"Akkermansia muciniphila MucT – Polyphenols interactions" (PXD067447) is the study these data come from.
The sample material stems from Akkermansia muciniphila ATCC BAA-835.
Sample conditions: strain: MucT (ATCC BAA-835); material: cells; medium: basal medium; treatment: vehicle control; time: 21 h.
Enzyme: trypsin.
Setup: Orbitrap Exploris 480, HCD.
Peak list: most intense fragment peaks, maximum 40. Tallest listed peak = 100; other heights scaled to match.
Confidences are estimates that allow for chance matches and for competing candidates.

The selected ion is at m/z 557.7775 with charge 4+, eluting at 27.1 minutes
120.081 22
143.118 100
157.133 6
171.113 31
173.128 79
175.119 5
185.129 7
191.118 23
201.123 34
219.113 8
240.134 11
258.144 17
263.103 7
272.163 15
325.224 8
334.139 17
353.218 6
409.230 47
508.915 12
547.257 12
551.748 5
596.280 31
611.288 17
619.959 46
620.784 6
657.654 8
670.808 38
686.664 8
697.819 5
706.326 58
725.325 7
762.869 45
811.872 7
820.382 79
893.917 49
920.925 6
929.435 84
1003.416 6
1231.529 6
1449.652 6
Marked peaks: 175.12 (y1 +R), 409.23 (y3 +HP), 611.29 (y5 +SD), 670.81 (y11 2+), 706.33 (y12 2+ +A), 762.87 (y13 2+ +L), 508.92 (y13 3+), 820.38 (y14 2+ +D), 547.26 (y14 3+), 893.92 (y15 2+ +F), 596.28 (y15 3+), 929.44 (y16 2+ +A), 619.96 (y16 3+), 657.65 (y17 3+ +I), 686.66 (y18 3+ +S), 171.11 (b2 +GL), 258.14 (b3 +S), 697.82 (y12-NH3 2+), 811.87 (y14-NH3 2+), 920.93 (y16-NH3 2+), 240.13 (b3-H2O), 353.22 (b4-H2O), 143.12 (a2), 157.13 (IA-CO internal), 173.13 (LS-CO internal), 185.13 (IA internal), 191.12 (AF-CO internal), 201.12 (LS internal), 219.11 (AF internal), 263.10 (FD internal), 272.16 (SIA internal), 334.14 (AFD internal), 120.08 (imm. F)
Top candidate: GLSIAFDLATHRGYDSDHPR, probability 99%
Chemical formula: C97H146N30O31; Theoretical neutral mass: 2227.0770 Da; Mass error: +1.7 ppm; Intensity explained: 95%; Bonds covered: 11 of 19; Taxon: Akkermansia muciniphila; Measured neutral mass: 2227.081 Da; Order taken from the database: G1-L2, T10-D15, S16-D17, H18-P19